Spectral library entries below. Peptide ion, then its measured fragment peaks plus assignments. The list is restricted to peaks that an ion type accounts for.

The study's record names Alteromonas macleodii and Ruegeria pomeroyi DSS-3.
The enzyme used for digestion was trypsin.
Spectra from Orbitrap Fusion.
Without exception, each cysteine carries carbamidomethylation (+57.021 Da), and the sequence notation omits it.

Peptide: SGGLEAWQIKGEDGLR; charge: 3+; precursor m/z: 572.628
m/z 159.092 I 100 "Imm-W"
m/z 175.119 I 74 "y1"
m/z 202.082 I 62 "b3"
m/z 300.155 I 19 "internal GLE"
m/z 345.224 I 67 "y3"
m/z 601.318 I 37 "y10++"
m/z 636.838 I 37 "y11++"
m/z 646.314 I 90 "y6"
m/z 701.359 I 45 "y12++"
m/z 774.409 I 81 "y7"
m/z 887.496 I 64 "y8"
m/z 1015.554 I 34 "y9"
How sure: high

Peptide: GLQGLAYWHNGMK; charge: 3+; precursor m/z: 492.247
m/z 159.091 I 40 "Imm-W"
m/z 171.112 I 100 "b2"
m/z 186.087 I 22 "internal QG"
m/z 242.149 I 32 "internal LQ"
m/z 252.109 I 24 "internal HN"
m/z 281.160 I 13 "b3-H2O"
m/z 282.144 I 52 "b3-NH3"
m/z 299.171 I 32 "b3"
m/z 324.145 I 21 "internal WH"
m/z 335.174 I 21 "y3"
m/z 378.167 I 12 "y6-NH3++"
m/z 386.681 I 20 "y6++"
m/z 432.190 I 15 "y4-NH3"
m/z 440.170 I 11 "internal HNGM"
m/z 449.217 I 65 "y4"
m/z 468.213 I 31 "y7++"
m/z 503.731 I 30 "y8++"
m/z 569.250 I 19 "y5-NH3"
m/z 586.275 I 98 "y5"
m/z 644.305 I 23 "y11-NH3++"
m/z 755.326 I 11 "y6-NH3"
m/z 772.355 I 85 "y6"
m/z 935.417 I 50 "y7"
m/z 1006.454 I 44 "y8"
How sure: high

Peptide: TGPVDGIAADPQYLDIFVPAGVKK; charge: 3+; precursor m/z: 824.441
m/z 169.133 I 44 "internal PV-CO"
m/z 197.128 I 12 "internal PV"
m/z 226.118 I 49 "internal PQ"
m/z 256.129 I 15 "b3"
m/z 275.208 I 16 "y2"
m/z 312.155 I 22 "internal PVD"
m/z 325.186 I 21 "internal VPAG"
m/z 369.177 I 13 "internal GPVD"
m/z 389.182 I 12 "internal PQY"
m/z 392.182 I 11 "internal YLD"
m/z 453.283 I 13 "internal PAGVK"
m/z 470.223 I 12 "b5"
m/z 599.387 I 100 "y6"
m/z 617.291 I 20 "internal PQYLD"
m/z 640.330 I 12 "b7"
m/z 698.454 I 23 "y7"
m/z 787.949 I 25 "y14++"
m/z 845.526 I 38 "y8"
m/z 897.431 I 25 "b10"
m/z 958.606 I 17 "y9"
m/z 1073.635 I 42 "y10"
m/z 1122.540 I 18 "b12"
m/z 1186.720 I 23 "y11"
m/z 1349.784 I 15 "y12"
m/z 1574.893 I 14 "y14"
How sure: high

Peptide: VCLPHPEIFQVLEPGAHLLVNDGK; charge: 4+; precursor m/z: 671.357
m/z 185.165 I 13 "internal VL-CO"
m/z 204.134 I 46 "y2"
m/z 207.124 I 16 "internal PH-CO"
m/z 213.160 I 13 "internal VL"
m/z 215.139 I 16 "internal EI-CO"
m/z 227.102 I 20 "internal PE"
m/z 232.111 I 14 "a2"
m/z 235.119 I 42 "internal PH"
m/z 243.133 I 15 "internal EI"
m/z 260.106 I 48 "b2"
m/z 276.134 I 20 "internal FQ"
m/z 319.161 I 11 "y3"
m/z 340.187 I 14 "internal PEI"
m/z 348.203 I 11 "internal LPH"
m/z 363.177 I 13 "internal PGAH"
m/z 433.204 I 20 "y4"
m/z 448.258 I 14 "y8++"
m/z 476.261 I 18 "internal PGAHL"
m/z 532.272 I 18 "y5"
m/z 560.809 I 100 "y11++"
m/z 574.298 I 12 "internal PHPEI"
m/z 589.348 I 14 "internal PGAHLL"
m/z 607.302 I 15 "b5"
m/z 616.323 I 25 "y12-H2O++"
m/z 645.355 I 27 "y6"
m/z 758.441 I 21 "y7"
m/z 833.398 I 12 "b7"
m/z 918.485 I 17 "a8"
m/z 946.481 I 24 "b8"
m/z 1093.551 I 19 "b9"
m/z 1120.610 I 61 "y11"
m/z 1221.606 I 20 "b10"
How sure: high